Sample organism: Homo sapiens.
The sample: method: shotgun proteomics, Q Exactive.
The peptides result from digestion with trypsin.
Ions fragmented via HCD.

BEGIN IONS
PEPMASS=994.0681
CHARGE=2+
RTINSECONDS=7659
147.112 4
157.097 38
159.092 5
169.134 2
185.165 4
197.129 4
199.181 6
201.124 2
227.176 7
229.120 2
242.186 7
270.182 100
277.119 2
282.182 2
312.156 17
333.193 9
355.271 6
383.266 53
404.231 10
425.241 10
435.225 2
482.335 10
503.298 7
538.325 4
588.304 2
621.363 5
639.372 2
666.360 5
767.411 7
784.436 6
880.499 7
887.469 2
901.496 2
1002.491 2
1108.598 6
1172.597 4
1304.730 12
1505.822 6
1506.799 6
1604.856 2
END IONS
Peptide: [Carbamyl]-LLIVSNPVDILTYVAWK [high]; else [Carbamyl]-LIIVSNPVDILTYVAWK [very low]
The I/L forms fit the peaks equally well.
PTMs: carbamylation on the N-terminus | Elemental formula: C95H151N21O25 | Precursor mass error: +1.3 ppm | Bonds covered: 13 of 16 | Measured neutral mass: 1986.122 Da | Order not shown by the fragments: S5-N6, P7-V8, D9-I10
Peak assignments for the leading candidate: 147.112 y1 | 157.097 b1 | 159.092 imm W | 169.134 internal PV-CO | 197.129 internal PV | 199.181 internal LI-CO | 201.124 internal DI-CO | 227.176 internal LI | 229.120 internal DI | 242.186 a2 | 270.182 b2 | 312.156 internal PVD | 333.193 y2 | 355.271 a3 | 383.266 b3 | 404.231 y3 | 425.241 internal PVDI | 435.225 internal TYVA | 482.335 b4 | 503.298 y4 | 538.325 internal PVDIL | 639.372 internal PVDILT | 666.360 y5 | 767.411 y6 | 880.499 y7 | 1108.598 y9 | 1304.730 y11 | 1505.822 y13 | 1604.856 y14